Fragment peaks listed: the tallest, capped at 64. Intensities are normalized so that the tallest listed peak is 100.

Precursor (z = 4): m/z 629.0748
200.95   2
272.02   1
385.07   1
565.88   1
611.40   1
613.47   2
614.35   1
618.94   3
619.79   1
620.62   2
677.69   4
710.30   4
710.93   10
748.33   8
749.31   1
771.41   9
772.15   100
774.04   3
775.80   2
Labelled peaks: 710.30 -> y20+++, 748.33 -> y21+++, 772.15 -> y22+++, 774.04 -> b16++
Sequence: TVAIVDDATAYGKGLADEFEKTAK (prob. 60%)
Precursor neutral mass: 2512.270 Da

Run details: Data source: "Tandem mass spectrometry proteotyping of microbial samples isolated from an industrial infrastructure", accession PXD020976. The protein sample was treated with trypsin for digestion. MS instrument: LTQ Orbitrap. Fragment tolerance: 0.5 m/z.